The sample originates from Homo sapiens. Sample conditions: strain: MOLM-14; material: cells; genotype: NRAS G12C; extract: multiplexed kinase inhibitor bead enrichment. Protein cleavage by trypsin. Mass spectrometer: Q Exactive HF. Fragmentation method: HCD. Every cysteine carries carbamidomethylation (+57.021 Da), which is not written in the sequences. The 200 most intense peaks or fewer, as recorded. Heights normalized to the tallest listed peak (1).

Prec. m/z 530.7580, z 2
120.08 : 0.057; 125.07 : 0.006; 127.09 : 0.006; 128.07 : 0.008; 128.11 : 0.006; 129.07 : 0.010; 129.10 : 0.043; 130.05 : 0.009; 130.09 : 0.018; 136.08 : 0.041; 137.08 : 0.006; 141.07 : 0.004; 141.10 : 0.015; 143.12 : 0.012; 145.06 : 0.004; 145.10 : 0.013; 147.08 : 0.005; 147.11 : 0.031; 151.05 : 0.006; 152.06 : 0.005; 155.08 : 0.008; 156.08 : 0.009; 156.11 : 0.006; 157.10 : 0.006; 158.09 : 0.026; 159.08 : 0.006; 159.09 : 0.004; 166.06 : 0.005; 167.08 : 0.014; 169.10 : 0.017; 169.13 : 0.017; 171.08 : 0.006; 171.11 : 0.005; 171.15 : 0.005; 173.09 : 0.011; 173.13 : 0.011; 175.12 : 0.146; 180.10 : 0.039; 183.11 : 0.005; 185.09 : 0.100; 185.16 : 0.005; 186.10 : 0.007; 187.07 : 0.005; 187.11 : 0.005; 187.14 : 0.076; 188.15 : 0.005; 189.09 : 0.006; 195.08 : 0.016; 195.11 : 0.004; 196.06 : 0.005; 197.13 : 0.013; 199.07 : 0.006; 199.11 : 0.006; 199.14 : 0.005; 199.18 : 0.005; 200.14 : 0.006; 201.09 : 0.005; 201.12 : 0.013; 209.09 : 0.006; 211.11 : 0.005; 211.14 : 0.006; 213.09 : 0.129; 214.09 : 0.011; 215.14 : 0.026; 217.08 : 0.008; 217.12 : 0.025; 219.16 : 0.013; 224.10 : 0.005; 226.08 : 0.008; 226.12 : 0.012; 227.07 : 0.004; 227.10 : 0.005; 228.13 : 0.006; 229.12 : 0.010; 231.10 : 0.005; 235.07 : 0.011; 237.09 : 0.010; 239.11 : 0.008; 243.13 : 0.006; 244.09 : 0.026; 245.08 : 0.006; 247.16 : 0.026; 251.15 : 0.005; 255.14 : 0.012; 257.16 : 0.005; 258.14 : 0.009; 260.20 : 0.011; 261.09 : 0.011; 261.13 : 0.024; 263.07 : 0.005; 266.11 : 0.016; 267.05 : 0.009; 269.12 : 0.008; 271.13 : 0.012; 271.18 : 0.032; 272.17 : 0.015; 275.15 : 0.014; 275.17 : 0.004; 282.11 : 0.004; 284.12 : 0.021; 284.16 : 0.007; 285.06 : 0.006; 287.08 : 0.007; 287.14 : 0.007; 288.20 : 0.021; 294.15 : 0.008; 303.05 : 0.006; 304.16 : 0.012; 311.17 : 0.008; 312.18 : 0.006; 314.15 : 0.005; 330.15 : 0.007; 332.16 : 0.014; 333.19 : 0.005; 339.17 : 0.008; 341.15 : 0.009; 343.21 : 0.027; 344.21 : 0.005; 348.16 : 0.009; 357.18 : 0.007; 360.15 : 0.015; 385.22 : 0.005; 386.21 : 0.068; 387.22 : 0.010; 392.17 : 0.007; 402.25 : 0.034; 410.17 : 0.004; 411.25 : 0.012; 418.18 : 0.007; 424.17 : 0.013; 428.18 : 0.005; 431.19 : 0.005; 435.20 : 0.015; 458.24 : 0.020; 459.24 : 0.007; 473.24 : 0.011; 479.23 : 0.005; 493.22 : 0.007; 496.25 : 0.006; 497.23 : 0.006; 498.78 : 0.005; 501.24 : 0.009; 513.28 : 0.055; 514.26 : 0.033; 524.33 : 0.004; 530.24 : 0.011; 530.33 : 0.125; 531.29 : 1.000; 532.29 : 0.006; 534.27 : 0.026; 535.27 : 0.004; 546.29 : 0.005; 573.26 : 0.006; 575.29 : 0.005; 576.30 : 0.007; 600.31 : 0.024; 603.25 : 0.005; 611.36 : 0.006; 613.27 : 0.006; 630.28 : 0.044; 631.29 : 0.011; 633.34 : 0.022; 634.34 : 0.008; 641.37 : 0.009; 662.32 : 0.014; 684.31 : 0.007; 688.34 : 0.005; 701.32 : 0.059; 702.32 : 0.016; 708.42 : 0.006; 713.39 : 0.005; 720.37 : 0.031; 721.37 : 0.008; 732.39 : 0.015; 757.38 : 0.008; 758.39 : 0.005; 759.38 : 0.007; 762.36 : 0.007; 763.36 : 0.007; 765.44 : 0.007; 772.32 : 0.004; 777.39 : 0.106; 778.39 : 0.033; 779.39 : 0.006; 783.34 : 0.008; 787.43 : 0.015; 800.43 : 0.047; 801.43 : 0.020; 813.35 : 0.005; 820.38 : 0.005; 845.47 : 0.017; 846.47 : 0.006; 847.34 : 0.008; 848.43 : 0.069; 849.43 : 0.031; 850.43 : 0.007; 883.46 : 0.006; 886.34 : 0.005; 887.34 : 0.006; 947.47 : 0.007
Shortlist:
  N[Deamidated]PAGSVVMER, 0.99
Mods: deamidation on N1 | Formula: C43H73N13O16S | Theoretical neutral mass: 1059.5019 Da | Intensity explained: 23% | Cleavages seen: 9 of 9 | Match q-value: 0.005 | Protein: Pyridoxal kinase (PDXK, O00764) | Protein positions: 209-218 | Organism: Homo sapiens | Precursor neutral mass: 1059.501 Da | Stretches of unproven order: none
Peak identities: y(1) at 175.12, b(2) at 213.09, y(7) at 777.39, a(2) at 185.09, y(8) at 848.43, y(7) isotope at 778.39, y(8) isotope at 849.43, y(6) at 720.37, y(4) at 534.27, y(1)-NH3 at 158.09, y(5) at 633.34, b(3) at 284.12, b(2)-H2O at 195.08, b(3)-H2O at 266.11, y(3) at 435.20, int. PAG at 226.12, y(2) at 304.16, b(2) isotope at 214.09, y(9)²⁺ at 473.24, b(4) at 341.15, y(6) isotope at 721.37, y(5) isotope at 634.34, y(2)-NH3 at 287.14, a(2) isotope at 186.10, y(7)-H2O at 759.38, y(3)-NH3 at 418.18, y(7) 2nd isotope at 779.39, b(2)-NH3 at 196.06, b(5) at 428.18, y(4) isotope at 535.27, b(5)-H2O at 410.17